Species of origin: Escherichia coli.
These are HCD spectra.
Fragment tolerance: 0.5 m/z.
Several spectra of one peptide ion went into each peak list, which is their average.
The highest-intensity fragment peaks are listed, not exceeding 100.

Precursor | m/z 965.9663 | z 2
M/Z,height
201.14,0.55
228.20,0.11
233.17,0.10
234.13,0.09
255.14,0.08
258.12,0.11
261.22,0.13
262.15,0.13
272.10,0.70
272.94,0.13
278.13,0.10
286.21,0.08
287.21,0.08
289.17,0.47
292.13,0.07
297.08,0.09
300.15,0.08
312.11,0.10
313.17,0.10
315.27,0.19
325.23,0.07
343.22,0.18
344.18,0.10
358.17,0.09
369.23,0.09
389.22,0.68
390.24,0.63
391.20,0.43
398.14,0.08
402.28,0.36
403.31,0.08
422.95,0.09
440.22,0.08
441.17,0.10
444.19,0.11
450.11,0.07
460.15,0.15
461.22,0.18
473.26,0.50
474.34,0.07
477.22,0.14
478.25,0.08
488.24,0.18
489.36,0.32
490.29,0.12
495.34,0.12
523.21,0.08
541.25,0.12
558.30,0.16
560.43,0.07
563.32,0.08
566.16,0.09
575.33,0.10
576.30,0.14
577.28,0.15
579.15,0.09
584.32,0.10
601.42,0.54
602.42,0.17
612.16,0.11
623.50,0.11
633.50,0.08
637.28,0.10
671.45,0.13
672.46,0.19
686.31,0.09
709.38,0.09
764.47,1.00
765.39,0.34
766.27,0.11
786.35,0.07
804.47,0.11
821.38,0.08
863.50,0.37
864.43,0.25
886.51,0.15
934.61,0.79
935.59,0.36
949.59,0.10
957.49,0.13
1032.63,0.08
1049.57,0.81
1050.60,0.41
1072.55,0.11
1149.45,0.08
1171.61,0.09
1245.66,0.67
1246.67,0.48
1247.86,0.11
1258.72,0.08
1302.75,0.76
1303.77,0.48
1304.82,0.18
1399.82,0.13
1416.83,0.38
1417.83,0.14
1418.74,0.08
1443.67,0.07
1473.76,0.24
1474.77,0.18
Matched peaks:
y2: 289.17
y3: 402.28
y4: 473.26
y5: 601.42
y6: 764.47
y7: 863.50
y8: 934.61
y9: 1049.57
y11: 1245.66
y11 2+: 623.50
y12: 1302.75
y13 2+: 709.38
y14: 1474.77
b2: 201.14
b3: 272.10
b4: 343.22
b8: 686.31
y5-NH3: 584.32
y16-H2O 2+: 821.38
b3-NH3: 255.14
b4-H2O: 325.23
b5-NH3: 440.22
b7-NH3: 612.16
b13-H2O: 1149.45
a4: 315.27
y3 isotope: 403.31
y4 isotope: 474.34
y5 isotope: 602.42
y6 isotope: 765.39
y8 isotope: 935.59
y9 isotope: 1050.60
y11 isotope: 1246.67
y12 isotope: 1303.77
Plausible peptides:
  AEAANGN(deam)GPVDAVYQAINR, 60%
  AEAAN(deam)GNGPVDAVYQAINR, 35%